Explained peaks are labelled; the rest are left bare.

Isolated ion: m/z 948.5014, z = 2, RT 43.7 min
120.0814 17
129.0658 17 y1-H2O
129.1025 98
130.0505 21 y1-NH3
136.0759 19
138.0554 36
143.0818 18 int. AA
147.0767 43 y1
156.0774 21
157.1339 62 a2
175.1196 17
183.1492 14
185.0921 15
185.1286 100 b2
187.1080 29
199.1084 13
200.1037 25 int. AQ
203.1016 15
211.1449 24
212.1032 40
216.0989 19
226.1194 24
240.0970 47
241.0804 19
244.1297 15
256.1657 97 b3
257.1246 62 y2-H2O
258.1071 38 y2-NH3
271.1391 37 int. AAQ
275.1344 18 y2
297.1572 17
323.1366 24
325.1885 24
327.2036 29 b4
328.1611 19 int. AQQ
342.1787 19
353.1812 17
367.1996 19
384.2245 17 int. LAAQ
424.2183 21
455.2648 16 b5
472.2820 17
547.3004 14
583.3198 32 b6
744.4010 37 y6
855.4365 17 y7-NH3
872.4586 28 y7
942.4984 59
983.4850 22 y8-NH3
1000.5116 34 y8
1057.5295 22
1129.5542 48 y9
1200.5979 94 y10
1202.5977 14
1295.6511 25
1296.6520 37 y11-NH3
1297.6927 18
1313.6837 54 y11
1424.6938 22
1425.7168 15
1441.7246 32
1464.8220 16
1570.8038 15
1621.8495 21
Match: ALAAQQLAEQQRIAEQQ
Estimated confidence: low
Other possibilities: ALAAQQLAEQQRLAEQQ (low)
These differ only by I and L, which have the same mass.

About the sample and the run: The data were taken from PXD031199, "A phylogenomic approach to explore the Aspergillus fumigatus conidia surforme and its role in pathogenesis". Experimental condition: material: conidial surface peptides (trypsin shaving); medium: potato dextrose agar. The digesting enzyme was trypsin. Instrument used: Q Exactive HF.